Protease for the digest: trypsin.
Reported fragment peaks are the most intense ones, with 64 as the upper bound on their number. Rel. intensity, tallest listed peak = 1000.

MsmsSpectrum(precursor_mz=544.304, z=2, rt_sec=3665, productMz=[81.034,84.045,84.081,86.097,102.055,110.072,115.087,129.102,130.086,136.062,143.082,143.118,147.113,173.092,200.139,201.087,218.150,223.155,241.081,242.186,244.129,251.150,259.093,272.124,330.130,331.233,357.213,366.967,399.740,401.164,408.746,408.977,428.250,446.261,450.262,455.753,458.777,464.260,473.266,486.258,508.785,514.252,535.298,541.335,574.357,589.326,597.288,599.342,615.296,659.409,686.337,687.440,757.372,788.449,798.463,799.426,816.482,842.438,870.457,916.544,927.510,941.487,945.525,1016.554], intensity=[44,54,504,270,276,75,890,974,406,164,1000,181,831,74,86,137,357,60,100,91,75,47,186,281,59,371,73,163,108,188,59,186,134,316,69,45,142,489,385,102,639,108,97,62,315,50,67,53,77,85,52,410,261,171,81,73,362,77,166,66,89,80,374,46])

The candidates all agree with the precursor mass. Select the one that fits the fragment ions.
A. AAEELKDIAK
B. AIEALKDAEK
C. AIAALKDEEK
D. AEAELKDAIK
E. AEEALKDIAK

AAEELKDIAK, option A. The b and y ions that match come to 19 for A, 4 for B, 4 for C, 15 for D and 15 for E.

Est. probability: 0.99
Ions assigned: 147.113 -> y1; 218.150 -> y2; 331.233 -> y3; 446.261 -> y4; 574.357 -> y5; 687.440 -> y6; 816.482 -> y7; 408.746 -> y7^2; 945.525 -> y8; 473.266 -> y8^2; 1016.554 -> y9; 508.785 -> y9^2; 143.082 -> b2; 272.124 -> b3; 401.164 -> b4; 514.252 -> b5; 757.372 -> b7; 870.457 -> b8; 941.487 -> b9; 129.102 -> y1-H2O; 130.086 -> y1-NH3; 200.139 -> y2-H2O; 428.250 -> y4-H2O; 399.740 -> y7-H2O^2; 927.510 -> y8-H2O; 464.260 -> y8-H2O^2; 115.087 -> a2; 244.129 -> a3; 486.258 -> a5; 535.298 -> precursor-H2O^2; 173.092 -> int. AE-CO; 201.087 -> int. AE; 241.081 -> int. EE-H2O; 242.186 -> int. LK; 259.093 -> int. EE; 330.130 -> int. AEE; 357.213 -> int. LKD; 84.045 -> Imm-E-H2O; 84.081 -> Imm-K-NH3; 86.097 -> Imm-L/I; 102.055 -> Imm-E